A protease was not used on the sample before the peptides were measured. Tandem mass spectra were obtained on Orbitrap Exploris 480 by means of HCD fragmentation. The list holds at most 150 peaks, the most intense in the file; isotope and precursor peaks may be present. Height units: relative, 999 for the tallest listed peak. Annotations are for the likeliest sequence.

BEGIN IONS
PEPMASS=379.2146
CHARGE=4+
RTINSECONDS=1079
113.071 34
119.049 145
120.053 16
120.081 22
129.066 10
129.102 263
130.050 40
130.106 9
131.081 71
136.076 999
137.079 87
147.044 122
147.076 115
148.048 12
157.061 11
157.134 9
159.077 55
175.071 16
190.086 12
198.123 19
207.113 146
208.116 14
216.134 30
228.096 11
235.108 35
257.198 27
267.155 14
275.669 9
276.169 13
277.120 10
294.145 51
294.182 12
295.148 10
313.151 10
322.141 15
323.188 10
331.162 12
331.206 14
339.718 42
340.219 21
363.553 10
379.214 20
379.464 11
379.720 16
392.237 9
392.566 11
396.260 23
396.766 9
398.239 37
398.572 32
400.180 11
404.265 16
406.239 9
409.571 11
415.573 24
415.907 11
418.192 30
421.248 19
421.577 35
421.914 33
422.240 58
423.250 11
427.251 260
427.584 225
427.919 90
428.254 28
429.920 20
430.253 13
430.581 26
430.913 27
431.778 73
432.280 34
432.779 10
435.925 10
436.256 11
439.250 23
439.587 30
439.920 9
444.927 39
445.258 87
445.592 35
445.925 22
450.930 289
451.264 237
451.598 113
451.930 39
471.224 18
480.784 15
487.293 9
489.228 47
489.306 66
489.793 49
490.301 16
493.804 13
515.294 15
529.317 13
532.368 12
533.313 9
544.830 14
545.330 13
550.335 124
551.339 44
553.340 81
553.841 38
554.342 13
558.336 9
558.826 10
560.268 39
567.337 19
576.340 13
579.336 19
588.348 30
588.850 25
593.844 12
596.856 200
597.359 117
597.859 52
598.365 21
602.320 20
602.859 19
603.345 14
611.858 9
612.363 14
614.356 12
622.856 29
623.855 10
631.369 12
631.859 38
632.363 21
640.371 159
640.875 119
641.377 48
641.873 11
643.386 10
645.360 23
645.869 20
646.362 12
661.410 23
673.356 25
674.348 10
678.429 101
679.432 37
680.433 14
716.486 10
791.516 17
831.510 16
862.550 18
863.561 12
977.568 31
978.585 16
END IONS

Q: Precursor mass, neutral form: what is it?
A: Using (m/z − 1.00728) × 4, the mass is 1512.829 Da.

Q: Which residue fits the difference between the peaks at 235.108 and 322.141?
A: For a gap of 87.033, the match is serine (S), with residue mass 87.032.

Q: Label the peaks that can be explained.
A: 147.076 y1 +Q, 294.145 y2 +F, 422.240 y3 +K, 550.335 y4 +K, 275.669 y4++, 678.429 y5 +K, 339.718 y5++, 791.516 y6 +I, 396.260 y6++, 862.550 y7 +A, 431.778 y7++, 977.568 y8 +D, 553.340 y9++ +K, 596.856 y10++ +S, 398.239 y10+++, 640.371 y11++ +S, 427.251 y11+++, 450.930 y12+++ +A, 235.108 b2 +YA, 322.141 b3 +S, 129.066 y1-H2O, 130.050 y1-NH3, 277.120 y2-NH3, 533.313 y4-NH3, 267.155 y4-NH3++, 331.206 y5-NH3++, 480.784 y8-NH3++, 544.830 y9-NH3++, 588.348 y10-NH3++, 631.369 y11-H2O++, 631.859 y11-NH3++, 207.113 a2, 379.214 parent++++, 131.081 int AS-CO, 157.061 int SS-H2O, 159.077 int AS, 175.071 int SS, 198.123 int SK-H2O, 216.134 int SK, 257.198 int KK, 276.169 int KF, 313.151 int SKD-H2O, 331.162 int SKD, 404.265 int KKF, 418.192 int SSKD, 120.081 imm(F), 136.076 imm(Y), 137.079 imm(Y) iso1, 208.116 a2 iso1, 295.148 y2 iso1, 340.219 y5++ iso1, 379.464 parent++++ iso1, 398.572 y10+++ iso1, 427.584 y11+++ iso1, 427.919 y11+++ iso2, 428.254 y11+++ iso3, 432.280 y7++ iso1, 432.779 y7++ iso2, 451.264 y12+++ iso1, 451.598 y12+++ iso2, 451.930 y12+++ iso3, 545.330 y9-NH3++ iso1, 551.339 y4 iso1, 553.841 y9++ iso1, 554.342 y9++ iso2, 588.850 y10-NH3++ iso1, 597.359 y10++ iso1, 597.859 y10++ iso2, 598.365 y10++ iso3, 632.363 y11-NH3++ iso1, 640.875 y11++ iso1, 641.377 y11++ iso2, 641.873 y11++ iso3, 679.432 y5 iso1, 680.433 y5 iso2, 863.561 y7 iso1

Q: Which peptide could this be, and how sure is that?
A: YASSKDAIKKKFQ (confidence 0.99)

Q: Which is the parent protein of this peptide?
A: Destrin (DSTN, P60981, Homo sapiens), residues 117 to 129.

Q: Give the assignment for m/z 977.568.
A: m/z 977.568 is y8: the last 8 residues (DAIKKKFQ), charge 1+.

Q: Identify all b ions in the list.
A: b2 and b3.